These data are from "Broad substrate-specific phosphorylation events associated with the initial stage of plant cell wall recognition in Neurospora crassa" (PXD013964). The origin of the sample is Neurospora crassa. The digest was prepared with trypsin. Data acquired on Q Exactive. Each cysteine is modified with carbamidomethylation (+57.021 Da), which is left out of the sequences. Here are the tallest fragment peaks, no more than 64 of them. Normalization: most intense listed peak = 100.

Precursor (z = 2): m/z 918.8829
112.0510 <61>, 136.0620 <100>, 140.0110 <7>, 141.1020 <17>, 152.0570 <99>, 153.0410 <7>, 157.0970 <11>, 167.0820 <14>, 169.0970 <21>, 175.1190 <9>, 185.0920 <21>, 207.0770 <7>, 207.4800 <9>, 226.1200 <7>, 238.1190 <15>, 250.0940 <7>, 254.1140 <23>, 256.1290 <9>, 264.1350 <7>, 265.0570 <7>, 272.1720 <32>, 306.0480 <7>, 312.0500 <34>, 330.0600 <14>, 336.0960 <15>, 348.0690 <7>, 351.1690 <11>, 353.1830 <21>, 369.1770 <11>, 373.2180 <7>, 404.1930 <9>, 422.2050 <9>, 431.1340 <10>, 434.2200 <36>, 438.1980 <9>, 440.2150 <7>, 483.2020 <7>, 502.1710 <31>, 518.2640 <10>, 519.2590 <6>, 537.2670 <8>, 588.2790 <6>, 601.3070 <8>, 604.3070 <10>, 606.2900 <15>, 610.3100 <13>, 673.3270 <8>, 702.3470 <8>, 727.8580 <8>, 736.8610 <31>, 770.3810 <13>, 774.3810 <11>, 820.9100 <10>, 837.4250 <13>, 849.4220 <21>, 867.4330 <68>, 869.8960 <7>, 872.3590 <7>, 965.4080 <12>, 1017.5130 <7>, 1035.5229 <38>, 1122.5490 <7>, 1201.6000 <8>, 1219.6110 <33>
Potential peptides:
- APS[+79.9663]PSPSPAPPS[+79.9663]GSSTPR: low
- APSPS[+79.9663]PSPAPPS[+79.9663]GSSTPR: very low
- APS[+79.9663]PSPSPAPPSGSS[+79.9663]TPR: very low
Too few site-determining ions to place the modification firmly.
Protein: DnaJ domain-containing protein (NCU06052, Q7S4Z8)
Location: 181-198
Observed mass: 1835.751 Da
Peak annotations under the best match:
mz,ion
141.10,a2
157.10,PS-CO internal
167.08,PS-H2O internal
169.10,b2
175.12,y1
185.09,PS internal
238.12,b3-H3PO4
256.13,SPA internal
265.06,PS[+79.9663] internal
272.17,y2
336.10,b3
353.18,PSPA internal
369.18,PSPS internal
373.22,y3
422.21,b5-H3PO4
434.22,y9-H3PO4++
502.17,b5-H2O
518.26,y11-H3PO4++
519.26,b6-H3PO4
537.27,PSPSPA internal
604.31,y6
606.29,b7-H3PO4
610.31,y13-H3PO4++
673.33,y7-H3PO4
702.35,y15-H3PO4++
770.38,y8-H3PO4
774.38,b9-H3PO4
867.43,y9-H3PO4
869.90,p-H3PO4++
872.36,b9
965.41,y9
1035.52,y11-H3PO4
1122.55,y12-H3PO4
1219.61,y13-H3PO4